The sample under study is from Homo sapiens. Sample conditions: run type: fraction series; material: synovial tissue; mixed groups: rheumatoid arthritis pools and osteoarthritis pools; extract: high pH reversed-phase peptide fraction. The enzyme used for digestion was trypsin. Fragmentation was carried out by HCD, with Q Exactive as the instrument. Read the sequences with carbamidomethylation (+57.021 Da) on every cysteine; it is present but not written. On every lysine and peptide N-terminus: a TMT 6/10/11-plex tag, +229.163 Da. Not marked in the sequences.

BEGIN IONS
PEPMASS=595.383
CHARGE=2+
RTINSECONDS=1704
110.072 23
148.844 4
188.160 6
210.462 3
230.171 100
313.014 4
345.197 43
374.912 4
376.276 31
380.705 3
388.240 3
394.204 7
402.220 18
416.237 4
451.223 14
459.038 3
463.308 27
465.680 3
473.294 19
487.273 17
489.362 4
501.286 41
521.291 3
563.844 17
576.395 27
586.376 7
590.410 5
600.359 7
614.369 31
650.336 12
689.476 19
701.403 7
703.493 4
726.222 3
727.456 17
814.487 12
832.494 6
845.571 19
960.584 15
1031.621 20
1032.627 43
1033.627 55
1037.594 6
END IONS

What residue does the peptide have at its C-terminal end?
Lysine (K)

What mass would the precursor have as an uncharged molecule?
Subtract 1.00728 from the m/z and multiply the result by 2: 1188.751 Da.

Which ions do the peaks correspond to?
cleaved tag 230.171, b1 345.197, y1 376.276, b2 402.220, y2 463.308, a3 473.294, b3 501.286, y3 576.395, precursor-18^2 586.376, b4 614.369, y4 689.476, b5 727.456, b6 814.487, y6 845.571

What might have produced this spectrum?
N(deam)GVILSK, secure, 99%

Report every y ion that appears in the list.
y1, y2, y3, y4 and y6.

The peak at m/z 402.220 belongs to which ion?
m/z 402.220 is due to b2, that is, the first 2 residues (NG), charge 1+.

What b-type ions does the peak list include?
b1, b2, b3, b4, b5 and b6.